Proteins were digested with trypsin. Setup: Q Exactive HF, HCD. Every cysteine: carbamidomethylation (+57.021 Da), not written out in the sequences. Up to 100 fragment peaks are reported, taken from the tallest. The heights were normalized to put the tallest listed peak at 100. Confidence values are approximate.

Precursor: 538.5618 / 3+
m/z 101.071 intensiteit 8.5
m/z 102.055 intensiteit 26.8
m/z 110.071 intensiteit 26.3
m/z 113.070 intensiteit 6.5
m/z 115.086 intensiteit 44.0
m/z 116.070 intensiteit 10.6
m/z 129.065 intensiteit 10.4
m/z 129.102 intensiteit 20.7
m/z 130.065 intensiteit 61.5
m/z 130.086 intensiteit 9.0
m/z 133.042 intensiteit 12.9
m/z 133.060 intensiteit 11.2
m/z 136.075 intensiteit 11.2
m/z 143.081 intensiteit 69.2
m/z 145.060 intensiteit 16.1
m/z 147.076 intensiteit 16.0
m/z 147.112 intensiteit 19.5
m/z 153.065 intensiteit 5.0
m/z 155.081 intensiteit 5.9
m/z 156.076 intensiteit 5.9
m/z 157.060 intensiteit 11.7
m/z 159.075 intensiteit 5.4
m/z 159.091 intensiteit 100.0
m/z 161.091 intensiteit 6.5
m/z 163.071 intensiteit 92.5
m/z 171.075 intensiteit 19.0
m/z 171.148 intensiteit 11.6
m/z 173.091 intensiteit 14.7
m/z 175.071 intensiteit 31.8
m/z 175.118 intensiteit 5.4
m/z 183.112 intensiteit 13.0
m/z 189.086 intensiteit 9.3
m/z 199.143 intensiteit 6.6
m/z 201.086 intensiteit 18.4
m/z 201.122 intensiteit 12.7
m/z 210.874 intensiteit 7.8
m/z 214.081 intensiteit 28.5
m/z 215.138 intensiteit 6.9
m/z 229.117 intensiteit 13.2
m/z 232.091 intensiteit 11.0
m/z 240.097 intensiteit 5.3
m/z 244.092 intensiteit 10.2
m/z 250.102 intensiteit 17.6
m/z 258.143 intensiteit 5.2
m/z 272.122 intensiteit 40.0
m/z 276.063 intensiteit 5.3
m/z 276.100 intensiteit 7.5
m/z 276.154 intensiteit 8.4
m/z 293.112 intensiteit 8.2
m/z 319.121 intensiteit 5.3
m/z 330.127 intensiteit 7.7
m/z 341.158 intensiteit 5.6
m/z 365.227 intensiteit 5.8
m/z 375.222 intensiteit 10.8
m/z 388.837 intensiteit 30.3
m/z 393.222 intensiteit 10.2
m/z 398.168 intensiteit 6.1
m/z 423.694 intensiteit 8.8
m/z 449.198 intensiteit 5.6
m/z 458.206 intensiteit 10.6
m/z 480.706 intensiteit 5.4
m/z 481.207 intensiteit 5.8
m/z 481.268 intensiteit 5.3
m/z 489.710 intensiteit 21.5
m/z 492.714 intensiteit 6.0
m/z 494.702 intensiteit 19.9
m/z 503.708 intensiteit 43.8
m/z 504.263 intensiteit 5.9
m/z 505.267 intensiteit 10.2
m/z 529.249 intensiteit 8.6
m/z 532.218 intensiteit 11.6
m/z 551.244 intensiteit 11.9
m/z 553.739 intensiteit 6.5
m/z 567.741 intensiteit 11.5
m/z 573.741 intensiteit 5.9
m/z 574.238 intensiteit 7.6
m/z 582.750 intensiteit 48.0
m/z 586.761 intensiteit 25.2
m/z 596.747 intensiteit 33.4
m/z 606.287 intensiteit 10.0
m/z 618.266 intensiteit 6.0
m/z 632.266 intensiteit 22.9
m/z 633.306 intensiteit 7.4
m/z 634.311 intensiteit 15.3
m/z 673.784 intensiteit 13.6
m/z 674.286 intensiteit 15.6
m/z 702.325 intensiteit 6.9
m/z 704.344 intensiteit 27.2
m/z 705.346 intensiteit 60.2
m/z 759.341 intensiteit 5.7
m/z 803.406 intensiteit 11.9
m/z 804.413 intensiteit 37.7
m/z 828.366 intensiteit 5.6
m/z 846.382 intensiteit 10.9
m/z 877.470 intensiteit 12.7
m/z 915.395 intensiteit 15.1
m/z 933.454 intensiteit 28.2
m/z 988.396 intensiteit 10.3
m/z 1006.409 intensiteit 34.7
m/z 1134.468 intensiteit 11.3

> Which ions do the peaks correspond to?
163.071 is y2+, 250.102 is y3+, 143.081 is b2+, 393.222 is b4+, 702.325 is b7+, 759.341 is b8+, 846.382 is b9+, 423.694 is b9++, 1006.409 is b10+, 503.708 is b10++, 596.747 is b11++, 632.266 is b12++, 145.060 is y2-H2O+, 232.091 is y3-H2O+, 828.366 is b9-H2O+, 988.396 is b10-H2O+, 494.702 is b10-H2O++, 673.784 is b13-H2O++, 115.086 is a2+, 365.227 is a4+, 110.071 is imm H, 133.042 is imm C(cam), 159.091 is imm W, 674.286 is b13-H2O++ isotope

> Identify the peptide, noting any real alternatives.
AAIHGHDGSCWATSSG
Est. probability: 0.99
Alternatives: n/a